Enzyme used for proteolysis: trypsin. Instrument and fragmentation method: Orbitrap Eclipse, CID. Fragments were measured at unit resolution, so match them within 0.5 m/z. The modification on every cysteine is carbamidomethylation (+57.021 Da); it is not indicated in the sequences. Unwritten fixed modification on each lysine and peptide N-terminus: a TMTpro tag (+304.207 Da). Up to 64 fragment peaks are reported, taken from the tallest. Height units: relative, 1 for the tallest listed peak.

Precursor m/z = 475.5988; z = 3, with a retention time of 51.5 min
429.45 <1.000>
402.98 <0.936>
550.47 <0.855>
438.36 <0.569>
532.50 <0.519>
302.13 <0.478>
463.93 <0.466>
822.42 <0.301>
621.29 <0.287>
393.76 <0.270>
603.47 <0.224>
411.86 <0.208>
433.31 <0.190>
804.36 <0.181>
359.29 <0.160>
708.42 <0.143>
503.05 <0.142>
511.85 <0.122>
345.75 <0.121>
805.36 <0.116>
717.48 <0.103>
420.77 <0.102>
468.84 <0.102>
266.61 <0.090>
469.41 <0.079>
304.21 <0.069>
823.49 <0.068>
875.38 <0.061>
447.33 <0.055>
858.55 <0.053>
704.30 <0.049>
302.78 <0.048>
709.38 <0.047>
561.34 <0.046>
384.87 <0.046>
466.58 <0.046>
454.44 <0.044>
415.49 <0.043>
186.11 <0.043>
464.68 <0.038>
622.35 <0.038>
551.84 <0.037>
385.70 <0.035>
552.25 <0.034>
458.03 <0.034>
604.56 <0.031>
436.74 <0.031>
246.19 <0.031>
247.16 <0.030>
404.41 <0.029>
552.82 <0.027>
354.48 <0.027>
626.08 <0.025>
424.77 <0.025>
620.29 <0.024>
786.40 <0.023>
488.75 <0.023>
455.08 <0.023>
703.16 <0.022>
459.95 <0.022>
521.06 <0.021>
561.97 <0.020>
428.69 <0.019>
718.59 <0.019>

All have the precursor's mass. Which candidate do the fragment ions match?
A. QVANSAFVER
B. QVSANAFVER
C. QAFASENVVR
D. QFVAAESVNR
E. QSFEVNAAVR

The answer is QVANSAFVER, option A.

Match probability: 99%
Fragment ions: b6-H2O++ at 429.45; b5++ at 402.98; y4+ at 550.47; b6++ at 438.36; b2+ at 532.50; y7+ at 822.42; y5+ at 621.29; b5-H2O++ at 393.76; b3+ at 603.47; y7++ at 411.86; b1+ at 433.31; b5+ at 804.36; b4++ at 359.29; y6+ at 708.42; b7-H2O++ at 503.05; b7++ at 511.85; y6-H2O++ at 345.75; b5+ iso1 at 805.36; b4+ at 717.48; y2+ at 304.21; y7+ iso1 at 823.49; y8++ at 447.33; y6+ iso1 at 709.38; y5+ iso1 at 622.35; b3+ iso1 at 604.56; b4+ iso1 at 718.59